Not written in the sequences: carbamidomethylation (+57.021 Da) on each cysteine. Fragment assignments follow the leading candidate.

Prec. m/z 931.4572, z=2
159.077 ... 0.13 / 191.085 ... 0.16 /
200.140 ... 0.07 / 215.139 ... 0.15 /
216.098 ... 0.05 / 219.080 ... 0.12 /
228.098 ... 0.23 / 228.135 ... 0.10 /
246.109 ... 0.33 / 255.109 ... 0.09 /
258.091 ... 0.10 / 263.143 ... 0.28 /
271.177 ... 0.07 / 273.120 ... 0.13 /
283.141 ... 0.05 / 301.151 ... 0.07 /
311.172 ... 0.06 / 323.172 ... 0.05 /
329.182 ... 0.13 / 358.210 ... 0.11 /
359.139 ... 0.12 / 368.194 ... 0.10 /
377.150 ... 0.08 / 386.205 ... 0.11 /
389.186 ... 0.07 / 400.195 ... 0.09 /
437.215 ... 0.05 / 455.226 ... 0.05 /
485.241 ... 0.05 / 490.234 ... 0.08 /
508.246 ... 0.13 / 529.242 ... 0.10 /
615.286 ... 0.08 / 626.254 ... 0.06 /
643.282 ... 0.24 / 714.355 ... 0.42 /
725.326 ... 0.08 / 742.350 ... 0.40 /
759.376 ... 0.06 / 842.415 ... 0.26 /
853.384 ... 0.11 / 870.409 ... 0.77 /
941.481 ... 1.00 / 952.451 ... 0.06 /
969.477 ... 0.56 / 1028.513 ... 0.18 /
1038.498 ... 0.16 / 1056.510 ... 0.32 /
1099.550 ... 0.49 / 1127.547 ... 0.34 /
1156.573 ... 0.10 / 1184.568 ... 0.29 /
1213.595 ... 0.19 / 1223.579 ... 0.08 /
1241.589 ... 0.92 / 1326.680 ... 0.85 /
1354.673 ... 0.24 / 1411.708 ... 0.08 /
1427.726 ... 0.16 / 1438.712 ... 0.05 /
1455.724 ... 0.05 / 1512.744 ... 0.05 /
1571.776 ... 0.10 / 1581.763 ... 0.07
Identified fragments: y2+ +ML 263.143, y5+ +TGS 508.246, b4+ 400.195, b5+ +E 529.242, b6+ +N 643.282, b7+ +V 742.350, b8+ +Q 870.409, b9+ +V 969.477, b9++ 485.241, b10+ +S 1056.510, b11+ +A 1127.547, b12+ +G 1184.568, b13+ +G 1241.589, b14+ +I 1354.673, b15+ +T 1455.724, b16+ +G 1512.744, y4-H2O+ 389.186, y5-H2O+ 490.234, b6-NH3+ 626.254, b7-NH3+ 725.326, b8-NH3+ 853.384, b9-NH3+ 952.451, b10-H2O+ 1038.498, b13-H2O+ 1223.579, b17-H2O+ 1581.763, a3+ 216.098, a6+ 615.286, a7+ 714.355, a8+ 842.415, a9+ 941.481, a10+ 1028.513, a11+ 1099.550, a12+ 1156.573, a13+ 1213.595, a14+ 1326.680, a15+ 1427.726, int SA 159.077, int SM-CO 191.085, int VQ-CO 200.140, int IT 215.139, int SM 219.080, int TGS-H2O 228.098, int VQ 228.135, int TGS 246.109, int SAGG 273.120, int GGIT 329.182, int TGSM 377.150, int QVSA 386.205
Proposed sequence: GADRENVQVSAGGITGSML (prob. 99%)
Formula: C75H128N24O29S
Calculated mass: 1860.9000 Da
Precursor mass error: -0.1 ppm
Bonds covered: 14 of 18
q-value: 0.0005
Source protein: Vacuolar H ATPase (vha-20, Q9XTY9)
Position in protein: 112-130
Precursor neutral mass: 1860.900 Da
Order taken from the database: G1-R4, M18-L19

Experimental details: Material from Caenorhabditis elegans was analysed. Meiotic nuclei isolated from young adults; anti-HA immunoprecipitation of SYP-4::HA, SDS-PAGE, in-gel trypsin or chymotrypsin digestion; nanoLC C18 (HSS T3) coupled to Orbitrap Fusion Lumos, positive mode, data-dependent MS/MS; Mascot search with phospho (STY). Conditions of this sample: strain: syp-4::ha(ie29); gfp::cosa-1(meIs8); genotype: HA-tagged SYP-4, GFP-tagged COSA-1; material: meiotic nuclei from germline; time: young adult (48 hours after L1); medium: peptone-enriched nematode growth medium with E. coli OP50; treatment: bait: anti-HA antibody (SYP-4::HA); extract: anti-HA immunoprecipitation, in-gel digestion. Enzyme used for proteolysis: chymotrypsin.